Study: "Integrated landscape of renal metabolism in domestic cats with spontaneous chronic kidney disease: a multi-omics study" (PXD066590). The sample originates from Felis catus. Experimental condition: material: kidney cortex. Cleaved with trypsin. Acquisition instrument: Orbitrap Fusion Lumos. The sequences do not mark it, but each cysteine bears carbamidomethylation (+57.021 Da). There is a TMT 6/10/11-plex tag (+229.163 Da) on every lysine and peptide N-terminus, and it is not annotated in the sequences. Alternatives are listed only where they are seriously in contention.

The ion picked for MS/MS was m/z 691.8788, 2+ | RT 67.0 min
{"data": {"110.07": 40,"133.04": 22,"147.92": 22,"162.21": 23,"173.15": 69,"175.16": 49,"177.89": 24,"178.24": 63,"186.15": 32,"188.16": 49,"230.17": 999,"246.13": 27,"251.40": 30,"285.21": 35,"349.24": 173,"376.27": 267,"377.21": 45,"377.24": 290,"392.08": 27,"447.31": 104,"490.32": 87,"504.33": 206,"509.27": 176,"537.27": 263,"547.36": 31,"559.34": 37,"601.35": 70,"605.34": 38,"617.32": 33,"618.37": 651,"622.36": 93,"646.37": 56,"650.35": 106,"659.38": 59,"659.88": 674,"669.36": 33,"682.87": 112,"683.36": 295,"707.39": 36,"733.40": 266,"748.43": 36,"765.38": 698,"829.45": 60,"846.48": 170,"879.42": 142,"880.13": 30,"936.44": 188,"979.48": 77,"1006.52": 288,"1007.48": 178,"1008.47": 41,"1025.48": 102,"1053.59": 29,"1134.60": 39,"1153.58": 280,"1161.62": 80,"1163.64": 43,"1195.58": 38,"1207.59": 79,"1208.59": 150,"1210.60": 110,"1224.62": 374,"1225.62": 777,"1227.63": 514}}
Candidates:
  FCLDNGAK 99%
PTMs: only the fixed ones
Formula: C55[13C]8H101N13[15N]2O17S
Theoretical neutral mass: 1381.7430 Da
Precursor mass error: +0.1 ppm
Share of listed intensity explained: 57%
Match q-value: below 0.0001
From protein: Phosphoglycerate kinase (PGK1, A0ABI7VS88)
Location: 49-56
Precursor neutral mass: 1381.743 Da
Residues whose order the peaks leave open: none
Ions assigned: 376.27 -> y1, 447.31 -> y2, 504.33 -> y3, 618.37 -> y4, 733.40 -> y5, 846.48 -> y6, 1006.52 -> y7, 377.24 -> b1, 537.27 -> b2, 650.35 -> b3, 765.38 -> b4, 879.42 -> b5, 936.44 -> b6, 1007.48 -> b7, 601.35 -> y4-NH3, 349.24 -> a1, 509.27 -> a2, 622.36 -> a3, 979.48 -> a7, 682.87 -> prec-H2O²⁺, 683.36 -> prec-NH3²⁺, 133.04 -> imm. C(cam), 230.17 -> cleaved tag